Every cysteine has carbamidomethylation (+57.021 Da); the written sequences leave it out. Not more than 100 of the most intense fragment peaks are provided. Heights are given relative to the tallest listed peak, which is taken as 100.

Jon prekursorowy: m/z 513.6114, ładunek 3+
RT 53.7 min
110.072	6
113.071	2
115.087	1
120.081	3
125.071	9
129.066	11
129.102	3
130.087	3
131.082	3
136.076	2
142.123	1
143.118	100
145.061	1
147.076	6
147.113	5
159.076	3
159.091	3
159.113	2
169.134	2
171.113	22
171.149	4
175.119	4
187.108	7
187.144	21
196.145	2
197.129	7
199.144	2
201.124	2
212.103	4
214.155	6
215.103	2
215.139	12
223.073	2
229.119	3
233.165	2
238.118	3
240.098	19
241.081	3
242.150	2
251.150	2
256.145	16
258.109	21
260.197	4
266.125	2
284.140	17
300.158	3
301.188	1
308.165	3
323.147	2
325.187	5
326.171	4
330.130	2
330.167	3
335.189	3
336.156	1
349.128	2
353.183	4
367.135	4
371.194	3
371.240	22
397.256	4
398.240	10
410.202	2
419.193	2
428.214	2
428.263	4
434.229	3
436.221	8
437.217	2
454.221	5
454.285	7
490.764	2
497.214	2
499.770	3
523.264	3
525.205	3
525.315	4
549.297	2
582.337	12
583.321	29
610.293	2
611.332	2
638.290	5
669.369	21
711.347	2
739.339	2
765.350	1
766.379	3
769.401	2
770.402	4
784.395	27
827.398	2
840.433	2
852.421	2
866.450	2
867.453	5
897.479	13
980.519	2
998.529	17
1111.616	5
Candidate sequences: {"GIEQITLDSGAGHLK": "99%"}
Mods: none
Monoisotopic mass: 1537.8100 Da
Matched intensity: 60%
Cleavages seen: 12 of 14
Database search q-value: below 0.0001
Protein's organism: Paracoccus denitrificans
Peak identities: 110.072 (H immonium), 129.066 (int. GA), 129.102 (y1-H2O), 130.087 (y1-NH3), 143.118 (a2), 145.061 (int. SG), 147.113 (y1), 171.113 (b2), 187.144 (int. IT-CO), 197.129 (int. IT-H2O), 201.124 (int. LD-CO), 214.155 (int. QI-CO), 215.139 (int. IT), 229.119 (int. LD), 240.098 (int. EQ-H2O), 242.150 (int. QI), 251.150 (int. HL), 258.109 (int. EQ), 260.197 (y2), 266.125 (int. AGH), 300.158 (b3), 323.147 (int. GAGH), 330.167 (int. TLD), 335.189 (y7 2+), 353.183 (int. IEQ-H2O), 371.194 (int. IEQ), 397.256 (y3), 410.202 (b4-H2O), 428.214 (b4), 490.764 (y10-H2O 2+), 499.770 (y10 2+), 525.315 (y5), 582.337 (y6), 611.332 (y12-H2O 2+), 669.369 (y7), 766.379 (y8-H2O), 784.395 (y8), 897.479 (y9), 980.519 (y10-H2O), 998.529 (y10), 1111.616 (y11)
Likely interfering peptide: GTPWPDPVR (2+, m/z 512.76): 159.076 (b2), 175.119 (y1), 371.240 (y3), 583.321 (y5), 769.401 (y6), 866.450 (y7)

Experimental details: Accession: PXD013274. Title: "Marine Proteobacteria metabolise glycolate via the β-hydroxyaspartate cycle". The analysed material came from Paracoccus denitrificans PD1222. Conditions of this sample: strain: PD1222; material: cells; time: mid-exponential phase; extract: SDS lysate, tryptic peptides (SP3). Proteins were digested with trypsin. Measured on Q Exactive.